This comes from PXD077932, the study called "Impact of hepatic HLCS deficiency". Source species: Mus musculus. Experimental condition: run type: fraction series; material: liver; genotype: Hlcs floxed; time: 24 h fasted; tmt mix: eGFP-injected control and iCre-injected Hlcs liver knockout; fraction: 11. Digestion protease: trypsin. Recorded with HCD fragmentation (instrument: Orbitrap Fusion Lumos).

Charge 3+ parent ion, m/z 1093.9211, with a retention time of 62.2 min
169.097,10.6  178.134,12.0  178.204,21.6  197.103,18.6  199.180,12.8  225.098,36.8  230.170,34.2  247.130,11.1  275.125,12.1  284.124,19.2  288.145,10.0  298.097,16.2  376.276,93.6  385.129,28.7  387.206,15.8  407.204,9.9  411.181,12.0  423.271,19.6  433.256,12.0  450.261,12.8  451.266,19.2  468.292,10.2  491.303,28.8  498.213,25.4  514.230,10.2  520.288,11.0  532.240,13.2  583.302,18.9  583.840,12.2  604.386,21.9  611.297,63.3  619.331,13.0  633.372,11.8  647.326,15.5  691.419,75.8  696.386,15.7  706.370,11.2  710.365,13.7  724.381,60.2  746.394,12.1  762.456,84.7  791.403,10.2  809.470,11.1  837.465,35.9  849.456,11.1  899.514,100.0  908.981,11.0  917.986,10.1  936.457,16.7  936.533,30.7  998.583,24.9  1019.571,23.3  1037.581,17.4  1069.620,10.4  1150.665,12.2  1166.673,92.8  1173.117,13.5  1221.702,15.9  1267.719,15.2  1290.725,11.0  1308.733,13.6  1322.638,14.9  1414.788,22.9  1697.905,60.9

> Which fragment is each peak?
y1 +K(tmt): 376.28
y2 +D: 491.30
y3 +L: 604.39
y4 +S: 691.42
y5 +A: 762.46
y6 +H: 899.51
y6++: 450.26
y7 +V: 998.58
y8 +A: 1069.62
y9 +P: 1166.67
y9++: 583.84
y10 +T: 1267.72
y11 +F: 1414.79
y14 +PAD: 1697.91
y14++: 849.46
y15++ +H: 917.99
b4: 451.27
b5 +C(cam): 611.30
b6 +L: 724.38
b7 +L: 837.47
b8 +V: 936.53
b9 +T: 1037.58
b10 +L: 1150.67
b11 +A: 1221.70
b12 +S: 1308.73
y15-H2O++: 908.98
b4-H2O: 433.26
b6-H2O: 706.37
b9-H2O: 1019.57
b12-H2O: 1290.73
a2: 199.18
a4: 423.27
a5: 583.30
a6: 696.39
a7: 809.47
internal PA: 169.10
internal SH-CO: 197.10
internal SH: 225.10
internal HH-CO: 247.13
internal HH: 275.13
internal PAD: 284.12
internal HC(cam): 298.10
internal SHC(cam): 385.13
internal C(cam)LL: 387.21
internal HC(cam)L: 411.18
internal LSHC(cam): 498.21
internal PADFT: 532.24
cleaved tag: 230.17

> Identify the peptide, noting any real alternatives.
LLSHC(cam)LLVTLASHHPADFTPAVHASLDK(tmt)
Match confidence: very high